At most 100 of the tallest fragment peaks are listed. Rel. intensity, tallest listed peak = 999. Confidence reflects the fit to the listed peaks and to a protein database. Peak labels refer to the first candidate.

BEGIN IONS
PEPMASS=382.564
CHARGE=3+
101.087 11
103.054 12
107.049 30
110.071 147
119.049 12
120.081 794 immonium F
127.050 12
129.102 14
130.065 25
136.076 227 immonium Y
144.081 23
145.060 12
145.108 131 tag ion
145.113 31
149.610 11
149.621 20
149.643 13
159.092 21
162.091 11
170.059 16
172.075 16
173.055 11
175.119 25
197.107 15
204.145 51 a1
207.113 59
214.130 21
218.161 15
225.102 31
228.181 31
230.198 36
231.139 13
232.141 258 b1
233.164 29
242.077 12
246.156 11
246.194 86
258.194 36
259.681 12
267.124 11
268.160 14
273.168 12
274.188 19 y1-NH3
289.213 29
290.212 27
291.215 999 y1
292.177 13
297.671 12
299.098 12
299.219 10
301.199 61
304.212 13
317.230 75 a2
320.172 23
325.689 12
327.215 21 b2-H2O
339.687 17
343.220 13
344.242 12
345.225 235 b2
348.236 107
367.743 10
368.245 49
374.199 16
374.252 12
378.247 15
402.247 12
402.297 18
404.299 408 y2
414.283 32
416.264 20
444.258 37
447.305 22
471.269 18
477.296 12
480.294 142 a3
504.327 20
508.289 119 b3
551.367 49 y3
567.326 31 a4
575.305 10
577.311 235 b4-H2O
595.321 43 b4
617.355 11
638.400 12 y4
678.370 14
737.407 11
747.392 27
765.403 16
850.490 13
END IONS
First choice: (itraq4)-SLYSFIK(itraq4), probability 0.99
Formula: C50[13C]6H88N10[15N]2O13
Theoretical neutral mass: 1144.6736 Da
Share of listed intensity explained: 70%
Bond coverage: 6 of 6
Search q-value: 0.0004
Source protein: Annexin A4 (Anxa4, P97429)
Residues: 294-300

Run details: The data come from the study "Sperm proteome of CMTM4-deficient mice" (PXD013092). Organism of origin: Mus musculus. Cleaved with trypsin. Note that the instrument was Q Exactive.